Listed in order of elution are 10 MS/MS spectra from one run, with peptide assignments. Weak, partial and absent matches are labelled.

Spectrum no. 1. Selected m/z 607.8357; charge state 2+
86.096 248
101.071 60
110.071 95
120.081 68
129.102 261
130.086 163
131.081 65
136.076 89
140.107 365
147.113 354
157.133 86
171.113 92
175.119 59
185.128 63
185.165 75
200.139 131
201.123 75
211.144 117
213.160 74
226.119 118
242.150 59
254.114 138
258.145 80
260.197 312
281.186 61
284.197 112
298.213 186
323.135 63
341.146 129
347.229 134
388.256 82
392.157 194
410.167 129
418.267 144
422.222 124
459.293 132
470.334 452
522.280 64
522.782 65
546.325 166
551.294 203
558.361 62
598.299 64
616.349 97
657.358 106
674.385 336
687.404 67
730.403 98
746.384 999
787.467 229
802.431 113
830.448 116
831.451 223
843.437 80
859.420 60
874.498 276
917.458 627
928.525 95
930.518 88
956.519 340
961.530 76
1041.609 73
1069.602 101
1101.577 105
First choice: LK(prop)DDEVAQLK [90%]
Fragment ions: 917.46 = y8; 147.11 = y1; 260.20 = y2; 129.10 = y1-H2O; 86.10 = Imm-L/I; 551.29 = y9²⁺; 298.21 = b2; 130.09 = y1-NH3; 459.29 = y4; 802.43 = y7; 1101.58 = y9; 388.26 = y3; 687.40 = y6; 558.36 = y5; 281.19 = b2-NH3; 101.07 = Imm-Q

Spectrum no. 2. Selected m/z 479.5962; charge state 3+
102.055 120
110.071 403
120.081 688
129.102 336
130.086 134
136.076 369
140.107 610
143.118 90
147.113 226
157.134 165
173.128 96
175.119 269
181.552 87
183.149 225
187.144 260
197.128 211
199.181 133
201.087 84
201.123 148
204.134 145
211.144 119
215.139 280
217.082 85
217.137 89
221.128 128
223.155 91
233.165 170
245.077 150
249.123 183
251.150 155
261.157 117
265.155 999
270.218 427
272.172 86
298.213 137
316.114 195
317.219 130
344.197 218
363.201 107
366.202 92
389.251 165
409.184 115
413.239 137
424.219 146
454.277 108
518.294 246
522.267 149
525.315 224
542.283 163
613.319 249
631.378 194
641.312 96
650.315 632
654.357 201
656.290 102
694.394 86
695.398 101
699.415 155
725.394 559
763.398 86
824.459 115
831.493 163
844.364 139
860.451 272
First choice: K(prop)LDEAVAEAHLGK [90%]
Fragment ions: 725.39 = y7; 270.22 = a2; 110.07 = Imm-H; 129.10 = y1-H2O; 613.32 = b5; 147.11 = y1; 525.32 = y5; 654.36 = y6; 316.11 = int DEA; 157.13 = a1; 542.28 = b4; 204.13 = y2; 298.21 = b2; 413.24 = b3; 130.09 = y1-NH3; 317.22 = y3; 102.06 = Imm-E; 409.18 = int AEAH; 824.46 = y8; 454.28 = y4; 363.20 = y7²⁺

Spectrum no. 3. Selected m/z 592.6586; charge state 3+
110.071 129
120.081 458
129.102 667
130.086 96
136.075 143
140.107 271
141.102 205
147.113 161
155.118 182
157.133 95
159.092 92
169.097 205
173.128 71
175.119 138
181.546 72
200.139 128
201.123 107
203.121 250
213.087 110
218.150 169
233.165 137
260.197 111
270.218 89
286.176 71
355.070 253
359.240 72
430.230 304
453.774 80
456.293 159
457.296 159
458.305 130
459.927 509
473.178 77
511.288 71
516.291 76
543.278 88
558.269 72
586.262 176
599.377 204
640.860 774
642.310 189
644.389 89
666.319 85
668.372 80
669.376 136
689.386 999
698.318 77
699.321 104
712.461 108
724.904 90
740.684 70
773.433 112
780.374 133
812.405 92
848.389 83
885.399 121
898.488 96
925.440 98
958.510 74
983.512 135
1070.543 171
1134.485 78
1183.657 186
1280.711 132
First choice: VMPAPPPKENAWVK(prop)R [90%]
Fragment ions: 689.39 = y11²⁺; 640.86 = y10²⁺; 203.12 = a2; 1183.66 = y9; 175.12 = y1; 1280.71 = y10; 458.31 = y3; 773.43 = y13²⁺; 159.09 = Imm-W; 724.90 = y12²⁺; 644.39 = y4; 958.51 = y7; 359.24 = y2

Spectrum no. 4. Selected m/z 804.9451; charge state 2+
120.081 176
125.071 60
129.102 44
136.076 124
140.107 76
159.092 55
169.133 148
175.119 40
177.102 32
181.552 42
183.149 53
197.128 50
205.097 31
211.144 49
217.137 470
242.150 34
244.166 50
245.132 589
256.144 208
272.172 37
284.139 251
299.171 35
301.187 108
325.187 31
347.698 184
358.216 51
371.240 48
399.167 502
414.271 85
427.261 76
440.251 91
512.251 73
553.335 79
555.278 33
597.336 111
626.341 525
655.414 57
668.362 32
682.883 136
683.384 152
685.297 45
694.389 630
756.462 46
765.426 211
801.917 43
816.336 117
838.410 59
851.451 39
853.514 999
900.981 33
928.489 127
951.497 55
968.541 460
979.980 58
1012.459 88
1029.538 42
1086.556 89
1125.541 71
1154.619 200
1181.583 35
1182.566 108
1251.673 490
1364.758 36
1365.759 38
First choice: IMLPWDPTGK(prop)IGPK [90%]
Fragment ions: 853.51 = y8; 245.13 = b2; 626.34 = y11²⁺; 399.17 = int PWD; 1251.67 = y11; 217.14 = a2; 968.54 = y9; 284.14 = int PW; 256.14 = int PW-CO; 1154.62 = y10; 683.38 = y12²⁺ isotope; 682.88 = y12²⁺; 301.19 = y3; 440.25 = int PTGK(prop); 414.27 = y4; 553.34 = int PTGK(prop)I; 427.26 = y8²⁺; 512.25 = int LPWD; 655.41 = y6; 159.09 = Imm-W; 183.15 = int LP-CO; 358.22 = b3; 244.17 = y2; 211.14 = int LP; 756.46 = y7; 129.10 = y1-H2O; 1365.76 = y12 isotope; 1364.76 = y12; 242.15 = int GK(prop)

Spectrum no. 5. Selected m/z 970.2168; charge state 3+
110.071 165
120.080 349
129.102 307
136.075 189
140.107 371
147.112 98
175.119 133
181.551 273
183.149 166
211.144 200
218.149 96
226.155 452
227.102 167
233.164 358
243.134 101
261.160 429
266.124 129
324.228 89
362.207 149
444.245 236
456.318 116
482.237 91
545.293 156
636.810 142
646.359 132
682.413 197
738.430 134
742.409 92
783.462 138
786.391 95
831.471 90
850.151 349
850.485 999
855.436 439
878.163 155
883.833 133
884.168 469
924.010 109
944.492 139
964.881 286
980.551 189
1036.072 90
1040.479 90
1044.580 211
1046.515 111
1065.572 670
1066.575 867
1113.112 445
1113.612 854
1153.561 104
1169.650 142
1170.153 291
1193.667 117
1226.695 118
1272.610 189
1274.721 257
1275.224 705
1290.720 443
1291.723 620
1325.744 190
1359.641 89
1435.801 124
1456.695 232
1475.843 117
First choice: IFTPLLHQIELEK(prop)PKPIPYIYGSR [30%]; or another sequence or form [70%]
Fragment ions: 1066.58 = y9 isotope; 1065.57 = y9; 1291.72 = y11 isotope; 1290.72 = y11; 855.44 = y7; 261.16 = b2; 233.16 = a2; 120.08 = Imm-F; 136.08 = Imm-Y; 110.07 = Imm-H; 362.21 = b3; 175.12 = y1; 1193.67 = y10; 482.24 = y4; 324.23 = int PLL

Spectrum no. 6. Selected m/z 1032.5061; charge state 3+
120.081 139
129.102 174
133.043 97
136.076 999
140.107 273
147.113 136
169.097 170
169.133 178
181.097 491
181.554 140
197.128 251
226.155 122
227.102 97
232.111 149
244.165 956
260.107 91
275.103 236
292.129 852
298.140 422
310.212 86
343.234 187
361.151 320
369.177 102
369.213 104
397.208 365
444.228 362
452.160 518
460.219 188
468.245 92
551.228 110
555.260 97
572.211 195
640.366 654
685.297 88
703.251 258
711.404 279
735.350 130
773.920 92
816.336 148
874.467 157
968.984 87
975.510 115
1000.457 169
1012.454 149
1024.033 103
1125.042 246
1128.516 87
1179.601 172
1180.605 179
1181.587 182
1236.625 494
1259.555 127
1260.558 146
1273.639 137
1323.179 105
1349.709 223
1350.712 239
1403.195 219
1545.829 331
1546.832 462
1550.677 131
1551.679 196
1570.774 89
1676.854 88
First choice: YQC(cam)VK(cam)LNDGHFMPVLGFGTYAPAEVPK [60%]; or YQC(cam)VKLNDGH(cam)FMPVLGFGTYAPAEVPK [5%]; or another sequence or form [35%]
Fragment ions (best match): 136.08 = Imm-Y; 244.17 = y2; 292.13 = b2; 640.37 = y6; 452.16 = b3; 1236.63 = y12; 1546.83 = y15 isotope; 298.14 = int PAE; 397.21 = int PAEV; 1545.83 = y15; 711.40 = y7; 197.13 = int PV; 1350.71 = y13 isotope; 275.10 = b2-NH3; 1349.71 = y13; 1551.68 = b12 isotope; 343.23 = y3; 1180.61 = y11 isotope; 169.13 = int PV-CO; 129.10 = y1-H2O; 1179.60 = y11; 169.10 = int AP; 874.47 = y8; 232.11 = int C(cam)V-CO; 120.08 = Imm-F; 147.11 = y1; 1550.68 = b12; 226.16 = y2-H2O; 975.51 = y9; 551.23 = b4; 369.18 = int APAE; 133.04 = Imm-C(cam); 260.11 = int C(cam)V; 310.21 = int PVL

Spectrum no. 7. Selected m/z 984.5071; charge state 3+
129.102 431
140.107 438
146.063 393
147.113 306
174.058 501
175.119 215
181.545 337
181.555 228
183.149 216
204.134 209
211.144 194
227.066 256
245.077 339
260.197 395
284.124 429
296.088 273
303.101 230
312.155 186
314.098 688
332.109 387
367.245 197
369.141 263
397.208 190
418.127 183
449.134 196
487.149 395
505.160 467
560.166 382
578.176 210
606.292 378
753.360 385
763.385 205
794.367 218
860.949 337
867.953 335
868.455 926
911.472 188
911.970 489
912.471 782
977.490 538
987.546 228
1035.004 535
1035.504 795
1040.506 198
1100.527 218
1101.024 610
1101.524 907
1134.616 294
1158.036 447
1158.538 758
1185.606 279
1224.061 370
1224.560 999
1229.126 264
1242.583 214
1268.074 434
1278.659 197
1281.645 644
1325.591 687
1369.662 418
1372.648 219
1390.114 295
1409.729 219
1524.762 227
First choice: LPADVSPINC(cam)SLC(cam)LKPDLLDFTFEGK as its M+2 isotope [55%]; or another sequence or form [45%]
Fragment ions: 1281.65 = y11; 129.10 = y1-H2O; 147.11 = y1; 1409.73 = y12; 183.15 = a2; 204.13 = y2; 211.14 = b2; 397.21 = b4

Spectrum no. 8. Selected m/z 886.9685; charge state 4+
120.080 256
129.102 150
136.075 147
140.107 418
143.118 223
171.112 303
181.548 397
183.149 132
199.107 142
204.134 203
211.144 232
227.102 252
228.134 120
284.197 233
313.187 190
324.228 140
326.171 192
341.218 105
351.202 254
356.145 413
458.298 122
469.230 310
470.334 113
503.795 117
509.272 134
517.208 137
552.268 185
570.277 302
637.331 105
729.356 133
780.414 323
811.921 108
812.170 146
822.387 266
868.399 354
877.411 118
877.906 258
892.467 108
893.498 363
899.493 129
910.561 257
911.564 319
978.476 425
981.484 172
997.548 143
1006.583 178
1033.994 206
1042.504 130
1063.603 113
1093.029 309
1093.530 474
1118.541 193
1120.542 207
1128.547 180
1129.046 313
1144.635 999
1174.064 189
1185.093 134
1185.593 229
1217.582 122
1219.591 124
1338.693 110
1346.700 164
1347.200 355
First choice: GLLPEELTPLILATQK(prop)QFNYTHIC(cam)AGASAFGK [90%]
Fragment ions: 1093.53 = y19²⁺ isotope; 978.48 = y17²⁺; 356.15 = int PEE; 1347.20 = y24²⁺ isotope; 868.40 = y9; 1129.05 = y20²⁺ isotope; 469.23 = int LPEE; 1093.03 = y19²⁺; 171.11 = b2; 570.28 = int PEELT; 822.39 = y15²⁺; 877.91 = y16-NH3²⁺; 120.08 = Imm-F; 351.20 = y3; 284.20 = b3; 1185.59 = y21²⁺ isotope; 143.12 = a2; 1033.99 = y18-NH3²⁺; 204.13 = y2; 1118.54 = y11; 1128.55 = y20²⁺; 981.48 = y10; 1346.70 = y24²⁺; 129.10 = y1-H2O; 136.08 = Imm-Y; 324.23 = int LLP; 1185.09 = y21²⁺; 509.27 = y5; 1042.50 = y18²⁺; 1219.59 = y12; 877.41 = y16-H2O²⁺; 1063.60 = b10; 637.33 = y7

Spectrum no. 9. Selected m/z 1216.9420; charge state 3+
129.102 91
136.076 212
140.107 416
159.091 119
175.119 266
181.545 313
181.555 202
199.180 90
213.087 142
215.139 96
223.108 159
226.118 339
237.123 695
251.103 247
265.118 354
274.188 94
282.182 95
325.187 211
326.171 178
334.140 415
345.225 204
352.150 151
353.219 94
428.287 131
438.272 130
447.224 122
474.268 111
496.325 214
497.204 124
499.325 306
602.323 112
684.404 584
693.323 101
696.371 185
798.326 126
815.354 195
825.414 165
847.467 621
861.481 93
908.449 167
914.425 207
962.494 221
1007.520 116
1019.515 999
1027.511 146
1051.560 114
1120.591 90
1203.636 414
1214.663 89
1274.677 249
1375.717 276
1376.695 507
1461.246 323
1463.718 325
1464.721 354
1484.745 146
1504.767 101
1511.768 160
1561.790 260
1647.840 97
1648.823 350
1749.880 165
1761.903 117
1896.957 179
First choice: TYSYLTPDLWK(prop)ETVFTK(prop)SPYQEFTDHLVK [35%]; or another sequence or form [65%]
Fragment ions: 237.12 = a2; 1376.70 = y11; 334.14 = b3-H2O; 1464.72 = y12 isotope; 265.12 = b2; 1463.72 = y12; 496.33 = y4; 136.08 = Imm-Y; 696.37 = int PDLWK(prop); 326.17 = int PDL; 825.41 = int PDLWK(prop)E; 352.15 = b3; 497.20 = b4-H2O; 159.09 = Imm-W; 1647.84 = y13; 129.10 = y1-H2O

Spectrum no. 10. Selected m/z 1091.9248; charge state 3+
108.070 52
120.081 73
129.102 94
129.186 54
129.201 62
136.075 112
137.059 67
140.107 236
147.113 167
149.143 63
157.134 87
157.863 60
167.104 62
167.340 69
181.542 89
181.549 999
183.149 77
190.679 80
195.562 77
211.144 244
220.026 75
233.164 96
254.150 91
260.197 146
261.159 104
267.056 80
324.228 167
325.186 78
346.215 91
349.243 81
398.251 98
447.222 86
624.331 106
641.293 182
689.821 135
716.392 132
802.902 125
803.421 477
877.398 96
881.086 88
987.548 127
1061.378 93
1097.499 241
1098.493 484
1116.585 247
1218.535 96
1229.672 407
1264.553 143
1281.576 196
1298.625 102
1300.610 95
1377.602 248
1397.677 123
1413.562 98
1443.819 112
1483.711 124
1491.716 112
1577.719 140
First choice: FLESVEGNQNYPLLLLTLLEK(prop)SQDNVIK [40%]; or another sequence or form [60%]
Fragment ions: 803.42 = y7; 1229.67 = y10; 1116.59 = y9; 1281.58 = b11; 324.23 = int PLL; 147.11 = y1; 260.20 = y2; 1264.55 = b11-NH3; 716.39 = y6; 987.55 = y8; 1443.82 = y12; 1491.72 = b13; 136.08 = Imm-Y; 261.16 = b2; 233.16 = a2; 129.10 = y1-H2O; 120.08 = Imm-F

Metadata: Species in the dataset: Escherichia coli and Homo sapiens. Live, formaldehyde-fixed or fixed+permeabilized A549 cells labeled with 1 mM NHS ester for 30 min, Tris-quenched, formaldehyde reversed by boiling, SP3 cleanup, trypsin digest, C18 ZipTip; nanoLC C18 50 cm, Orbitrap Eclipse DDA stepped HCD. Conditions of this sample: strain: A549; material: cells; treatment: no fixation; dose: 1 mM labeling reagent; time: 30 min labeling; medium: Ham's F-12K with 10% FBS. The peptides result from digestion with trypsin. Instrument: Orbitrap Eclipse (fragmentation by HCD).